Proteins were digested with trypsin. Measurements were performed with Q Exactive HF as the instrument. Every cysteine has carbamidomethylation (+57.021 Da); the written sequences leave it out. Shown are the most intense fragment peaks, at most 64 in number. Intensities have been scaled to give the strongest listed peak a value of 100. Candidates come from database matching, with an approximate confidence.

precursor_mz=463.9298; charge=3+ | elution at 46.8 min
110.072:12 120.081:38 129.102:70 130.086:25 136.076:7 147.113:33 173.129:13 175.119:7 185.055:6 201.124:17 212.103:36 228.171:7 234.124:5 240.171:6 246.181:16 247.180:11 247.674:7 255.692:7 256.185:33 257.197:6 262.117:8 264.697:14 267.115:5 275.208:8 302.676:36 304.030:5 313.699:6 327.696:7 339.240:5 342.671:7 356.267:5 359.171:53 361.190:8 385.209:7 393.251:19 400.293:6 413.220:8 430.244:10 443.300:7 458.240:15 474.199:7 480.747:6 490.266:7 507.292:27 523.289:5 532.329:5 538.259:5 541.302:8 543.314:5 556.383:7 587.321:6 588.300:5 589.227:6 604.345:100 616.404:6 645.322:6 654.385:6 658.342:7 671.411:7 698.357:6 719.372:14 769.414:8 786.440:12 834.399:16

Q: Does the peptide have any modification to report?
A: No modification to report.

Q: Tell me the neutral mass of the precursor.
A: It is 1388.768 Da, since (m/z − 1.00728) × 3 gives that value.

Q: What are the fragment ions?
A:
* 120.081 = immonium F
* 129.102 = b2(2+)
* 130.086 = y1-NH3
* 147.113 = y1
* 173.129 = int SL-CO
* 201.124 = int SL
* 212.103 = int PN
* 228.171 = y2-H2O
* 234.124 = int NF-CO
* 240.171 = b2-NH3
* 246.181 = y2
* 257.197 = b2
* 262.117 = int NF
* 302.676 = y5(2+)
* 327.696 = b6-NH3(2+)
* 339.240 = b3-NH3
* 356.267 = b3
* 359.171 = int PNF
* 361.190 = int NFV
* 385.209 = b7-NH3(2+)
* 393.251 = y3
* 443.300 = b4
* 458.240 = int PNFV
* 474.199 = int DPNF
* 490.266 = y4-NH3
* 507.292 = y4
* 556.383 = b5
* 587.321 = y5-NH3
* 604.345 = y5
* 654.385 = b6-NH3
* 671.411 = b6
* 719.372 = y6
* 769.414 = b7-NH3
* 786.440 = b7
* 834.399 = y7

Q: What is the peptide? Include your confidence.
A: KKVSLDDPNFVK
ID confidence: 99%
Alternatives: none

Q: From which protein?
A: Uncharacterized protein (HCBAA847_1592, A0AAI8MJU1), residues 65 to 76.

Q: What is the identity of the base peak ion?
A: Peak m/z 604.345 -> y5: the last 5 residues (PNFVK), charge 1+.

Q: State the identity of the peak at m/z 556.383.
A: m/z 556.383 is due to b5, that is, the first 5 residues (KKVSL), charge 1+.

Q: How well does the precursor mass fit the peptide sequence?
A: The deviation from the calculated m/z of 463.9294 is +0.9 ppm.